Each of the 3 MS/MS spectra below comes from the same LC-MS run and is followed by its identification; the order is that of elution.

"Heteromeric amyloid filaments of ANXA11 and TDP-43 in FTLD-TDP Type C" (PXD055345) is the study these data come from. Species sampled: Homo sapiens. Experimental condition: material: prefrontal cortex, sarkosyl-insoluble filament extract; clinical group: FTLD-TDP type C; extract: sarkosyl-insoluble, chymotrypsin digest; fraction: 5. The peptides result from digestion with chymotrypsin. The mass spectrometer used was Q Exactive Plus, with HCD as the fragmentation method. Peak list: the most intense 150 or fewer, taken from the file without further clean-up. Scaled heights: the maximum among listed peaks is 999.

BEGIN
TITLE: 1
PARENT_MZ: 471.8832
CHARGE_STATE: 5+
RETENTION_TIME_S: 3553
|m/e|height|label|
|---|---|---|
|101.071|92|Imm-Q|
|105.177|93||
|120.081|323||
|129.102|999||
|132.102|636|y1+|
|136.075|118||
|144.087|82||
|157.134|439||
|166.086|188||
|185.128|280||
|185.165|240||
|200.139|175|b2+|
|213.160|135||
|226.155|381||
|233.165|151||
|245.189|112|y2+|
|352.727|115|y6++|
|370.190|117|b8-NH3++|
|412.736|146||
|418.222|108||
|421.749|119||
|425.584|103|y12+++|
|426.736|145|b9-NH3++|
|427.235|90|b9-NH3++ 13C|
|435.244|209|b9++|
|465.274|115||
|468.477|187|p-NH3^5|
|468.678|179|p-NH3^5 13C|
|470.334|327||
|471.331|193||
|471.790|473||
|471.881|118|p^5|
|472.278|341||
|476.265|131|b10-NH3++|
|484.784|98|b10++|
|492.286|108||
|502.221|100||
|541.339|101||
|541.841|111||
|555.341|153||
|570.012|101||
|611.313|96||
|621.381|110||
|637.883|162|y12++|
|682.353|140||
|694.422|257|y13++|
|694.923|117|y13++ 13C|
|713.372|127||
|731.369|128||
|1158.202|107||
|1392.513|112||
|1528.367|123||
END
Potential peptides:
* KAAKDGANIVIAAKTAQPHPKLL | high, 90%

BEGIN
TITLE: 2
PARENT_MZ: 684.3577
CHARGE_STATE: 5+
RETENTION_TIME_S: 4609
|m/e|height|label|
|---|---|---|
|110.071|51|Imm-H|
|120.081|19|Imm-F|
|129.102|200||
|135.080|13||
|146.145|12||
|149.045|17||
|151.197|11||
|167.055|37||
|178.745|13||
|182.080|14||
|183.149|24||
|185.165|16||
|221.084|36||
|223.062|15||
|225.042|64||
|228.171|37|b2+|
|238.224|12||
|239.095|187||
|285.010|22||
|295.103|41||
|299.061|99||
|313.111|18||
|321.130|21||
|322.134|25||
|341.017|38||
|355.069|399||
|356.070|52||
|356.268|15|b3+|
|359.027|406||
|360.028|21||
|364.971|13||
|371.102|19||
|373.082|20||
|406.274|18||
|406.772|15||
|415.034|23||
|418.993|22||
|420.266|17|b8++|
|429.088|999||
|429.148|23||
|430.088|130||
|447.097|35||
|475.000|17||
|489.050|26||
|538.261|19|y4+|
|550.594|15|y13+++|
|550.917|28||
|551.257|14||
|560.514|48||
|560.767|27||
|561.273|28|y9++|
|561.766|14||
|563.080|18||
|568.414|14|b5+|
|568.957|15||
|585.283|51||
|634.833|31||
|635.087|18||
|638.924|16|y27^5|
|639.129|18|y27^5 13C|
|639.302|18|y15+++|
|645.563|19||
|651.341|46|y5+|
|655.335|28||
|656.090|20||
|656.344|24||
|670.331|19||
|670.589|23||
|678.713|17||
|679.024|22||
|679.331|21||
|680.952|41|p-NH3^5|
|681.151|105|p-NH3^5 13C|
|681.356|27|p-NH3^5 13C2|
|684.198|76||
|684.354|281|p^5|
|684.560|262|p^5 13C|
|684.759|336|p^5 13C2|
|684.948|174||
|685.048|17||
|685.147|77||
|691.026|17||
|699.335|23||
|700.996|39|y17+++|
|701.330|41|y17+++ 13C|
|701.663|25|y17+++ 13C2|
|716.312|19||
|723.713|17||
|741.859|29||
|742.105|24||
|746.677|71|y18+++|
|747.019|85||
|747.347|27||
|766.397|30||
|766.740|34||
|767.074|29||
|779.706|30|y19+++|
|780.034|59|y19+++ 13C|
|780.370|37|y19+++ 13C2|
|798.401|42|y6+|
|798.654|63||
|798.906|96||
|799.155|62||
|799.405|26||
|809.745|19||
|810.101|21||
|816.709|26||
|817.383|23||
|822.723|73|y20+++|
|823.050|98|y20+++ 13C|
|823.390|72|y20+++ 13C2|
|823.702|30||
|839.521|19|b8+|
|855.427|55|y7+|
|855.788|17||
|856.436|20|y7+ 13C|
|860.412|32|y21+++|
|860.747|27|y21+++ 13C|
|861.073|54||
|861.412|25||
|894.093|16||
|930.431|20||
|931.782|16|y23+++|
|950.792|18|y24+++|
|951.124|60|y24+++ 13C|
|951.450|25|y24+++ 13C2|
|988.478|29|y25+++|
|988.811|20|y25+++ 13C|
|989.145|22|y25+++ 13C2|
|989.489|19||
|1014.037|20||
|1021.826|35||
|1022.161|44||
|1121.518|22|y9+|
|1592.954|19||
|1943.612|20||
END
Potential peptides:
* KVKVLGDVIEVHGKHEERQDEHGFISREF | very high, 99%

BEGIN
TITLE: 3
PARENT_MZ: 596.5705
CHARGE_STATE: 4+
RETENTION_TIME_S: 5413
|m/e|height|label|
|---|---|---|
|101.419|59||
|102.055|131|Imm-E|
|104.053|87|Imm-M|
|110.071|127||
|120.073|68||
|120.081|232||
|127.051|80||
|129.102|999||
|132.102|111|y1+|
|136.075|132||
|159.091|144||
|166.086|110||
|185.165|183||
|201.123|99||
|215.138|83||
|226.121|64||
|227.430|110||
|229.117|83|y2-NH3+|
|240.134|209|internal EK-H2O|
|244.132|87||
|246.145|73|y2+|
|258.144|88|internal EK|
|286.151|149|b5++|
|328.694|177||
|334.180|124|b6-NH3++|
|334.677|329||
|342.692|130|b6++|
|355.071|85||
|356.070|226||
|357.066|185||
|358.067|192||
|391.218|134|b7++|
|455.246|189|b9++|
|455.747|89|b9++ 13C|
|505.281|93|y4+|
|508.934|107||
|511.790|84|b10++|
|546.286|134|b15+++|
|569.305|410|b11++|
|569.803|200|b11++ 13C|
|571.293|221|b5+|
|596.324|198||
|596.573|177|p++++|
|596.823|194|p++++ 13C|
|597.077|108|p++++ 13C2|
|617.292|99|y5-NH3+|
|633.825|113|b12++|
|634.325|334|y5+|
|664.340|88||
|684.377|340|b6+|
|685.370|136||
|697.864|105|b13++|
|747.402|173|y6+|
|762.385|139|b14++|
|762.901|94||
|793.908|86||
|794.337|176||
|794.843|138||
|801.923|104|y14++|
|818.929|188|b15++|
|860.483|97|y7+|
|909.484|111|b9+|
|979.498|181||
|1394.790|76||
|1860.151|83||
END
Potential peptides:
* GNKRDLPGALDEKELIEKMNL | very high, 99%